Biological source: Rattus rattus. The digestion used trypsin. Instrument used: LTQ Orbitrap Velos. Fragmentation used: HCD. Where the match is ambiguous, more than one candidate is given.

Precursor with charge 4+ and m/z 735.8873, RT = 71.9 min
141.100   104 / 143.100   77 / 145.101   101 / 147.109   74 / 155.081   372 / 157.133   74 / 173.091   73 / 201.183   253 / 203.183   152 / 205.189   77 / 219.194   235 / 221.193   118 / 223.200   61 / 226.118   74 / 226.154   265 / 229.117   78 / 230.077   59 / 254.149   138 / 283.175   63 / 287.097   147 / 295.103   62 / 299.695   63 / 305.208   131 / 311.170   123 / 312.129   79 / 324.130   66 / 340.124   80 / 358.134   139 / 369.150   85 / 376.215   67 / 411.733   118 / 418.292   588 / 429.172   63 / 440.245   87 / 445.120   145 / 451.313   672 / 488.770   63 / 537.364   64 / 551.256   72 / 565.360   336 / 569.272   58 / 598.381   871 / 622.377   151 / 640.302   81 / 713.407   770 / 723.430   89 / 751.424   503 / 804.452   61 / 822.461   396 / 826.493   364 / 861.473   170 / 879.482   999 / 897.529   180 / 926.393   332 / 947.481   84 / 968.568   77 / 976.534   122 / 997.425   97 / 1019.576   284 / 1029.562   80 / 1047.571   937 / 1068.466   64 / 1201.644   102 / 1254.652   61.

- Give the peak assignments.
  155.081: GP internal; 226.118: AGP internal; 229.117: LD internal; 230.077: GGD internal; 254.149: PGV internal; 287.097: GGGD internal; 299.695: y(2)++; 305.208: tag ion; 311.170: PGVG internal; 418.292: b(1); 451.313: y(1); 537.364: a(2); 565.360: b(2); 598.381: y(2); 622.377: b(3); 713.407: y(3); 723.430: a(4); 751.424: b(4); 804.452: b(5)-H2O; 822.461: b(5); 826.493: y(4); 861.473: b(6)-H2O; 879.482: b(6); 897.529: y(5); 947.481: y(19)++; 968.568: y(6); 976.534: b(7); 1019.576: a(8); 1029.562: b(8)-H2O; 1047.571: b(8); 1201.644: b(10); 1254.652: y(10)

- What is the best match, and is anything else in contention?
  - [iTRAQ8plex]-LFGEAGPAPGVGGGGSAGGGDAALDFK[iTRAQ8plex]	0.99